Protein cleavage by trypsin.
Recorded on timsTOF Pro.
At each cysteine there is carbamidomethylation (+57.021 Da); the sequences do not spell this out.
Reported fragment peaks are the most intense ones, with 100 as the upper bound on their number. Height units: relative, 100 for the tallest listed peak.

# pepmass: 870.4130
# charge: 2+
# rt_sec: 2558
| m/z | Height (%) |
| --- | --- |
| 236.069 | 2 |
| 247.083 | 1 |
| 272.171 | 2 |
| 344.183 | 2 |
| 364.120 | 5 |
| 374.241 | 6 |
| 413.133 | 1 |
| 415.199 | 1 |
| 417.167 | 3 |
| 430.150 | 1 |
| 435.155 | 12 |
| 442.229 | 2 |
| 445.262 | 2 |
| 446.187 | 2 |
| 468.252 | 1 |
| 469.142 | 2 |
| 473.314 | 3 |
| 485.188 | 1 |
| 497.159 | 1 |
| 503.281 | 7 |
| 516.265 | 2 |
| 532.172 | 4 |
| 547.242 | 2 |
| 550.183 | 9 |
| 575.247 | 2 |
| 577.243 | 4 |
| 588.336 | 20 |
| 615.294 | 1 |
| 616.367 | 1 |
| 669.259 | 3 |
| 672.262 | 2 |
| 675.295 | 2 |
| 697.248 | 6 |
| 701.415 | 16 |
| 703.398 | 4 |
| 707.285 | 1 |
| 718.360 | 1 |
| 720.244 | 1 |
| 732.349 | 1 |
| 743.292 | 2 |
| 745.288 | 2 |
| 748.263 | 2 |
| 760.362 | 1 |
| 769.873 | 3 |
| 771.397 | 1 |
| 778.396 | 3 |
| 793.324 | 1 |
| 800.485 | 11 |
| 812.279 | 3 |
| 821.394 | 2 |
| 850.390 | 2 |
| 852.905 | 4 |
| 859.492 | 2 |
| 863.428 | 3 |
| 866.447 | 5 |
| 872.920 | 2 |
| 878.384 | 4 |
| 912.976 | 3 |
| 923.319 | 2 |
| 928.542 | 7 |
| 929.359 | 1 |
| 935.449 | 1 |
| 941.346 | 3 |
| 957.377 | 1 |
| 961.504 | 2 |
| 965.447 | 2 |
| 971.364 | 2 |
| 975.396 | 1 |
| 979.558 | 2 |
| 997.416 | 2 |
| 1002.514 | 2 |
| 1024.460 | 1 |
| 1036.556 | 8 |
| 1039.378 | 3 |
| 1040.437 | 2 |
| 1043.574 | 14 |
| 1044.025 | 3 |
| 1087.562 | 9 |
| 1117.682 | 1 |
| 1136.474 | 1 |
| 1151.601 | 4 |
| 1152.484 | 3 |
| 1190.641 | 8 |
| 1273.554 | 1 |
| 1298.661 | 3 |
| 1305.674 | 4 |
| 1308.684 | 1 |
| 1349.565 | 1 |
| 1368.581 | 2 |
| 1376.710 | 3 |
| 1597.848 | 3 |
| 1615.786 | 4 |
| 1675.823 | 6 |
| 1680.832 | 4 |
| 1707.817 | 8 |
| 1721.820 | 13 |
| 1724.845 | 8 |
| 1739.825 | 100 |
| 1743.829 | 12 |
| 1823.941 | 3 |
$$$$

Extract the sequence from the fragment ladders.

Neutral precursor mass: 1738.811 Da, from m/z 870.4130 at charge 2+.

y series from the C-terminal end, starting value H2O + H+ (19.018):
y? 374.241: +355.223 = an unread stretch
y? 473.314: +99.073 = V
y? 588.336: +115.022 = D
y? 701.415: +113.079 = L/I
y? 800.485: +99.070 = V
y? 928.542: +128.057 = Q
y? 1043.574: +115.032 = D
y? 1190.641: +147.067 = F
y? 1305.674: +115.033 = D
y? 1376.710: +71.036 = A
The whole peptide (MH+) lies 363.11 above the last y ion, matching an unread stretch

b-ion series, N-terminus onward, starting at 1.007 (a proton):
b? 364.120: +363.113 = an unread stretch
b? 435.155: +71.035 = A
b? 550.183: +115.028 = D
b? 697.248: +147.065 = F
b? 812.279: +115.031 = D
b? 1152.484: +340.205 = an unread stretch

Reading, N- to C-terminus: (363.113 Da)ADFDQVLDV(355.223 Da) (unresolved stretches are given as masses). Mass does not tell L from I, so L stands for either.

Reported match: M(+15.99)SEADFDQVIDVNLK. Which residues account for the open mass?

M(+15.99)SE weighs 363.110, for the gap of 363.113.
NLK weighs 355.222, for the gap of 355.223.
Its calculated mass is 1738.808 Da, and the precursor gives 1738.811.

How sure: almost certain, 99%
Ion assignments: 374.241 y3+ | 473.314 y4+ | 588.336 y5+ | 701.415 y6+ | 800.485 y7+ | 928.542 y8+ | 1043.574 y9+ | 1190.641 y10+ | 1305.674 y11+ | 1376.710 y12+ | 364.120 b3+ | 435.155 b4+ | 550.183 b5+ | 697.248 b6+ | 812.279 b7+ | 1152.484 b10+ | 532.172 b5-H2O+ | 923.319 b8-NH3+ | 1349.565 b12-NH3+ | 669.259 a6+ | 1739.825 prec+ | 442.229 internal-IDVN